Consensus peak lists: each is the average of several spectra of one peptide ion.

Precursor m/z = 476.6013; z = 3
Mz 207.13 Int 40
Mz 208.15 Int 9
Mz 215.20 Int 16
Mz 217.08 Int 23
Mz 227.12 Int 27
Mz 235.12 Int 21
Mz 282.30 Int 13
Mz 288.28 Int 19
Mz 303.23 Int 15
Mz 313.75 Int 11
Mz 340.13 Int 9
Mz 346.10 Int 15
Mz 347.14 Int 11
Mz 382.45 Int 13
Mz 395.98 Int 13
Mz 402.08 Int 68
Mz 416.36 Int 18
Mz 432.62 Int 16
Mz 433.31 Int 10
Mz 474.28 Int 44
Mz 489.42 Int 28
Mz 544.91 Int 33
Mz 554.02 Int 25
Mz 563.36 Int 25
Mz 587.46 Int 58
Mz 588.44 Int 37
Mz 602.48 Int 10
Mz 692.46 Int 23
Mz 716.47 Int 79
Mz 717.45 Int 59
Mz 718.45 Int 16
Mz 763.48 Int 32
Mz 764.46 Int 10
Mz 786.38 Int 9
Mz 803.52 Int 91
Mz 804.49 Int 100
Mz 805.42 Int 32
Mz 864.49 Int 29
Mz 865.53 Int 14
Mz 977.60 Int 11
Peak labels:
303.23: y2+
416.36: y3+
563.36: y4+
282.30: y4++
692.46: y5+
763.48: y6+
382.45: y6++
864.49: y7+
977.60: y8+
489.42: y8++
554.02: y9++
602.48: y10++
402.08: y10+++
207.13: b2-H2O+
764.46: y6+ isotope
Best candidate: E[Glu->pyro-Glu]LPELTAEFIKR
How sure: 0.99
Other contenders: none

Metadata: The analysed material came from Escherichia coli. Which fragmentation method? HCD. Expect fragment mass errors of up to 0.5 m/z.